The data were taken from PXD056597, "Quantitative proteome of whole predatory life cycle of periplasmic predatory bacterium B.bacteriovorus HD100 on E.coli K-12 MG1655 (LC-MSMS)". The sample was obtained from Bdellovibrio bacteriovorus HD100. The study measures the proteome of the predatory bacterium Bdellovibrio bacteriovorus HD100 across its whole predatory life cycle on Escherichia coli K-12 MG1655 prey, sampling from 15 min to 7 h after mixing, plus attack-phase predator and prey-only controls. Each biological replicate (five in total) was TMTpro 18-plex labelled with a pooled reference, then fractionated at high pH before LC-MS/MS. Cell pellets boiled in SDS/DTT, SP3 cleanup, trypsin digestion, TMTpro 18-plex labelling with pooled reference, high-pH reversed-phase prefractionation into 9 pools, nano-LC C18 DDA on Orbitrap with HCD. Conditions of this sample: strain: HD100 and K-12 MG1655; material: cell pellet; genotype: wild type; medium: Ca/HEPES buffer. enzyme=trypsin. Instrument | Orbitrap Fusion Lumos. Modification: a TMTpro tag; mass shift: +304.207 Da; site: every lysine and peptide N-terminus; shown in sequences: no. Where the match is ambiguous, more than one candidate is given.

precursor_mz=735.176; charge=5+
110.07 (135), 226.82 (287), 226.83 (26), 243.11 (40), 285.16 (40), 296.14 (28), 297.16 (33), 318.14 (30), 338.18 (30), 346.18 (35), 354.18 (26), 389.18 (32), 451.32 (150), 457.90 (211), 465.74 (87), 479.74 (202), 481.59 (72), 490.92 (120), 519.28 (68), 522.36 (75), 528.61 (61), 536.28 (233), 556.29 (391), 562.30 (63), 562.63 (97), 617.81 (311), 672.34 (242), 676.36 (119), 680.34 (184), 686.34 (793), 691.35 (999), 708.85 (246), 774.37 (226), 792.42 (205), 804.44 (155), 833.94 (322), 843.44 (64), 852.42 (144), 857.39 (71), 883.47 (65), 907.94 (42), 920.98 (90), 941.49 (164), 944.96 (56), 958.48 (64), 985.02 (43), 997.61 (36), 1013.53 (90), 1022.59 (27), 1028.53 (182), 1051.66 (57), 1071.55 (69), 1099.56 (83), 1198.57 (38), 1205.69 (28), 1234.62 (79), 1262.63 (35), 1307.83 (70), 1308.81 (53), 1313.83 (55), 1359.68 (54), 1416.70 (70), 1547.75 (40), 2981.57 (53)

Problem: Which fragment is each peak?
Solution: 691.35 is y5, 686.34 is b9++, 833.94 is b12-H2O++, 617.81 is b8++, 708.85 is y12++, 536.28 is b7++, 774.37 is y13++, 457.90 is b9+++, 792.42 is b11++, 479.74 is b6++, 680.34 is y11++, 1028.53 is y8, 941.49 is y7, 804.44 is y6, 852.42 is y15++, 110.07 is H immonium, 490.92 is b10+++, 562.63 is b12+++ isotope, 920.98 is b14++, 1013.53 is b16++, 1099.56 is y9, 1234.62 is b8, 1416.70 is y12, 1071.55 is b7, 883.47 is b13-H2O++, 958.48 is b6, 562.30 is b12+++, 528.61 is b11+++, 944.96 is y17++, 1359.68 is y11, 985.02 is b15++, 907.94 is y16-NH3++, 285.16 is int(VGQ), 1547.75 is y13, 243.11 is int(GQG), 346.18 is y5++, 1262.63 is y10, 389.18 is int(GPYA), 338.18 is y2, 318.14 is int(GPY), 296.14 is int(ASH), 354.18 is int(PQQ)

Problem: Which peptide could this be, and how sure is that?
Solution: GWTDGHLYHVITVGQGVMGPYASHIPQQYR (prob. 0.99)

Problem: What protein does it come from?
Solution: Cytochrome c domain-containing protein (Bd1611, Q6MML6), residues 148 to 177.

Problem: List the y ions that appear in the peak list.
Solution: y2, y5, y6, y7, y8, y9, y10, y11, y12, y13, y15 and y17.